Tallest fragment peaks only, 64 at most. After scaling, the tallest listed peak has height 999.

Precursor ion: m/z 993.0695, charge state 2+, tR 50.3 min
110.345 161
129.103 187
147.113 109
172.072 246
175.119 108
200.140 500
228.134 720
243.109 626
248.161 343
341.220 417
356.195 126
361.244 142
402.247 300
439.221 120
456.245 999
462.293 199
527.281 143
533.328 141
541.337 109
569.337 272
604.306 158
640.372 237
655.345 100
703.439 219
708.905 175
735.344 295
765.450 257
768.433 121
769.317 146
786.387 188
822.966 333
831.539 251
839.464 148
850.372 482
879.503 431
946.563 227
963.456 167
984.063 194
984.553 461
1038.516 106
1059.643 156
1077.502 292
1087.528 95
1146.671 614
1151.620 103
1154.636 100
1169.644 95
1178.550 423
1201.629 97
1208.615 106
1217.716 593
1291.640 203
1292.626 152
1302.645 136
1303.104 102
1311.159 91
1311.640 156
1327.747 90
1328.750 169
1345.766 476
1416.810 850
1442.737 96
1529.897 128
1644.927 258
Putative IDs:
#1 NLIDIAQASLDKGLATITK (confidence 0.99)
Monoisotopic mass: 1984.1205 Da
Mass error: +2.0 ppm
Bond coverage: 16 of 18
Organism: Cellulophaga lytica
Peptide ends: one end was not made by the enzyme
Order not fixed by the main ion series: N1-L2, G13-L14
Assigned peaks:
ion	m/z
b4	456.25
y14	1416.81
b2	228.13
y11	1146.67
y12	1217.72
a2	200.14
y13	1345.77
precursor-NH3++	984.55
y17++	879.50
b3	341.22
y2	248.16
y16++	822.97
b5	569.34
y16	1644.93
y15++	765.45
y8	831.54
b6	640.37
y9	946.56
y7	703.44
y4	462.29
precursor-H2O++	984.06
y1-H2O	129.10
y14++	708.91
y13-NH3	1328.75
y10	1059.64
b8	839.46
y3	361.24
y5	533.33
y15	1529.90
b7	768.43
b4-NH3	439.22
a5	541.34
y1	147.11
y13-H2O	1327.75

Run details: Organisms in this study: Cellulophaga lytica and Pseudosulfitobacter pseudonitzschiae. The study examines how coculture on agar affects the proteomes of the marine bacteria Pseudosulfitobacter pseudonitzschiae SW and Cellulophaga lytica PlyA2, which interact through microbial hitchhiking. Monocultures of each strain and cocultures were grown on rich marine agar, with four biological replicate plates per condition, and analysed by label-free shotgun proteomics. Recorded for this sample: material: cells from agar colonies; medium: RMAR agar (1.2% agar). Proteins were proteolysed with trypsin. MS2 spectra: HCD, acquired on Orbitrap Exploris 480.